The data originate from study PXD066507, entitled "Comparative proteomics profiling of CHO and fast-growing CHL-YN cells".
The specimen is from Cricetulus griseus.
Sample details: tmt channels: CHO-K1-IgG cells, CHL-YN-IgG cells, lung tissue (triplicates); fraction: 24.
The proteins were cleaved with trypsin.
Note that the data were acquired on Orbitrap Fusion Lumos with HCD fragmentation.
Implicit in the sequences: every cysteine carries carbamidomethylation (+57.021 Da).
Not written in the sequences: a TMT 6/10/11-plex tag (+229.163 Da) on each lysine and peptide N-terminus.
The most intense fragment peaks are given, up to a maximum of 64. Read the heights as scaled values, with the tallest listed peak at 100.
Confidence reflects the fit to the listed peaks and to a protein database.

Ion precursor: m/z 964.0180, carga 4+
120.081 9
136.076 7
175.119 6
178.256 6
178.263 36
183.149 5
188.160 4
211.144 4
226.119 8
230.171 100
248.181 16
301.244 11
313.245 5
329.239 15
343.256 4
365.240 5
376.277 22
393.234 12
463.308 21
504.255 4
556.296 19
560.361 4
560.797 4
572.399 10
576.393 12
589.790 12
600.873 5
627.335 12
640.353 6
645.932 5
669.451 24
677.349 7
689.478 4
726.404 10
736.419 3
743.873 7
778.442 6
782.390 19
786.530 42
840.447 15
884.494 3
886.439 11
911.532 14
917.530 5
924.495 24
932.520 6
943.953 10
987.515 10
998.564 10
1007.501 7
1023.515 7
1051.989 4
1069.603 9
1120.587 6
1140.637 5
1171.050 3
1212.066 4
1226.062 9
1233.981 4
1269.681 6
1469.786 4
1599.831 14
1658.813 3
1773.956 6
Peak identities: 376.277 y1, 572.399 y3, 669.451 y4, 677.349 b5, 120.081 immonium F, 230.171 cleaved tag
Top hit: GSM[+15.9949]VGPFQEAAFALPISGM[+15.9949]DKPVFTDPPVK - about even, 60% / something else - about even, 40%
Observed mass: 3852.043 Da